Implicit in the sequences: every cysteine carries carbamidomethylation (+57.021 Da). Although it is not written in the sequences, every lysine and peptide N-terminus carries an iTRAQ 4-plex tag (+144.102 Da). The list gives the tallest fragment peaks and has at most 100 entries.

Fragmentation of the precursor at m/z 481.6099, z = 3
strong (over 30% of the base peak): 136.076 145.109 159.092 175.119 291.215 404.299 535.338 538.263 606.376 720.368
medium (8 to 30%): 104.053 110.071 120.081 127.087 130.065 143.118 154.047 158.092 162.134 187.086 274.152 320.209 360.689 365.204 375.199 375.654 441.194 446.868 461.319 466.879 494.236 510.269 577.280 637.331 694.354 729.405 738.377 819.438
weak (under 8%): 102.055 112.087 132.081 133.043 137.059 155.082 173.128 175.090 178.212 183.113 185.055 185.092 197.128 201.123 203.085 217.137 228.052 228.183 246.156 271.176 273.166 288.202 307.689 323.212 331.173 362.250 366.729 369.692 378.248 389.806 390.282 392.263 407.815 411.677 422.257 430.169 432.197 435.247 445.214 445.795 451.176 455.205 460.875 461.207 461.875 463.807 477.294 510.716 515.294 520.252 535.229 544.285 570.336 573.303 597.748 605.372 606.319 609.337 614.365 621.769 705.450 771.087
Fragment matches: 291.215 y1 +K, 404.299 y2 +L, 535.338 y3 +M, 606.376 y4 +A, 705.450 y5 +V, 274.152 b1 +E, 375.199 b2 +T, 538.263 b3 +Y, 637.331 b4 +V, 738.377 b5 +T, 520.252 b3-H2O, 720.368 b5-H2O, 819.438 b6-H2O, 246.156 a1, 510.269 a3, 609.337 a4, 173.128 internal VT-CO, 175.090 internal AM-CO, 183.113 internal VT-H2O, 201.123 internal VT, 203.085 internal AM, 102.055 immonium E, 104.053 immonium M, 136.076 immonium Y, 145.109 tag ion
Top hit: ETYVTVAMLK (almost certain)
Monoisotopic mass: 1441.8094 Da
Precursor mass error: -1.1 ppm
Intensity explained: 48%
Cleavages seen: 9 of 9
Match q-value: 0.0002
Protein's organism: Mus musculus
Neutral mass: 1441.808 Da

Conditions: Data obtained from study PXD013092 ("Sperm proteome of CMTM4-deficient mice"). Origin (species): Mus musculus. Sample details: material: sperm; itraq mix: Cmtm4 knockout and wild type. Cleavage enzyme: trypsin. Data acquired on Q Exactive.